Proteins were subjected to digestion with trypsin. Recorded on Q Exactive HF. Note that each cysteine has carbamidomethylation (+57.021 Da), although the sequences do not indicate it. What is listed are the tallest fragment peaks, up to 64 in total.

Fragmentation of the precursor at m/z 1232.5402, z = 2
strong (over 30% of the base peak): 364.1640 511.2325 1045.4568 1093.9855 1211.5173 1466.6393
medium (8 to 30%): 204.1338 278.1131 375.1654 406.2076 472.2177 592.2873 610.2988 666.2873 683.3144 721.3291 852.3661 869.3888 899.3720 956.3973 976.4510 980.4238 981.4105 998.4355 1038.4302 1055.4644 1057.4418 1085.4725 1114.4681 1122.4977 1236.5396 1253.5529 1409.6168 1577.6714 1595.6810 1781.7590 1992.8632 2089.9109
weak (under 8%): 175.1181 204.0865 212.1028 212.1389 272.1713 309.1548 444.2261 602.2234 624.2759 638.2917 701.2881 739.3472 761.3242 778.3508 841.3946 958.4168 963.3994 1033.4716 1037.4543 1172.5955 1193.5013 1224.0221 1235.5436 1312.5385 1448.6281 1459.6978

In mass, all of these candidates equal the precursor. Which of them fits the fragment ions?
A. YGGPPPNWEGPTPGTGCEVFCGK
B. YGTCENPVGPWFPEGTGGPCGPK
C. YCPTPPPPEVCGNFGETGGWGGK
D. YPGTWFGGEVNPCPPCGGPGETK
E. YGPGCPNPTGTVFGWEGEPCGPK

Chosen: A (YGGPPPNWEGPTPGTGCEVFCGK).

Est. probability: 0.98
Interpreted peaks: y(2) at 204.1338 | int PN at 212.1028 | b(3) at 278.1131 | int PPN at 309.1548 | y(3) at 364.1640 | b(4) at 375.1654 | int PPPN at 406.2076 | a(5) at 444.2261 | b(5) at 472.2177 | y(4) at 511.2325 | int PPPNW at 592.2873 | int PGTGCE at 602.2234 | y(5) at 610.2988 | int PPNWE at 624.2759 | b(7)-NH3 at 666.2873 | b(7) at 683.3144 | y(6)-H2O at 721.3291 | y(6) at 739.3472 | a(8) at 841.3946 | b(8)-NH3 at 852.3661 | b(8) at 869.3888 | y(7) at 899.3720 | y(8) at 956.3973 | b(9)-H2O at 980.4238 | b(9)-NH3 at 981.4105 | b(9) at 998.4355 | b(10)-H2O at 1037.4543 | b(10)-NH3 at 1038.4302 | y(19)++ at 1045.4568 | b(10) at 1055.4644 | y(9) at 1057.4418 | y(20)-NH3++ at 1085.4725 | y(20)++ at 1093.9855 | y(10) at 1114.4681 | y(21)++ at 1122.4977 | y(11)-H2O at 1193.5013 | y(11) at 1211.5173 | prec-NH3++ at 1224.0221 | b(12)-H2O at 1235.5436 | b(12)-NH3 at 1236.5396 | b(12) at 1253.5529 | y(13) at 1409.6168 | y(14)-H2O at 1448.6281 | y(14) at 1466.6393 | y(15)-H2O at 1577.6714 | y(15) at 1595.6810 | y(16) at 1781.7590 | y(18) at 1992.8632 | y(19) at 2089.9109